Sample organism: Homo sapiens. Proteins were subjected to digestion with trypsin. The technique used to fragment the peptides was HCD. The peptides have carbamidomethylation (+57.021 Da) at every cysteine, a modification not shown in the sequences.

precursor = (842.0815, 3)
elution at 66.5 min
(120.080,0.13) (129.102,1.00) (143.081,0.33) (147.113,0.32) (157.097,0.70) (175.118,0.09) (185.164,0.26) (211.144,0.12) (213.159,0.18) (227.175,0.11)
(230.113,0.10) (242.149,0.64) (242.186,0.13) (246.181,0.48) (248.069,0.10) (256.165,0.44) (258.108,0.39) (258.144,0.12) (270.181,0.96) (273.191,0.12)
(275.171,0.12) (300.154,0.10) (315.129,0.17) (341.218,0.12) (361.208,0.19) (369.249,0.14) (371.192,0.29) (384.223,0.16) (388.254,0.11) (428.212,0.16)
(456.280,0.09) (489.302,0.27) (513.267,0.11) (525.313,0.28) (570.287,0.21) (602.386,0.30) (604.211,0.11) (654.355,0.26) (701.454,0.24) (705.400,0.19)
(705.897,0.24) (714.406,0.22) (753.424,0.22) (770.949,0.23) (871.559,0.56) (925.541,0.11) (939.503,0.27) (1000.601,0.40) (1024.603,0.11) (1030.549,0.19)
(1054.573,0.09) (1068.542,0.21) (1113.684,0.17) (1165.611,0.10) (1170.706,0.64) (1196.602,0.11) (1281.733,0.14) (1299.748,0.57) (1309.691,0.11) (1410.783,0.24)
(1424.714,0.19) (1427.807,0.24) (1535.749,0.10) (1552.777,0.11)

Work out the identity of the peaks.
y1 (147.113), y2 (275.171), y3 (388.254), y4 (525.313), y5 (654.355), y6 (753.424), y7 (939.503), y8 (1068.542), y9 (1196.602), y10 (1309.691), y11 (1424.714), y12 (1552.777), b1 (157.097), b2 (270.181), b3 (369.249), b4 (456.280), y2-NH3 (258.144), y12-NH3 (1535.749), a1 (129.102), a2 (242.186), int LQE (371.192)

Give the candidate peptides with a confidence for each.
(carb)-ILVSCNNQQDLQEWVEHLQK (confident)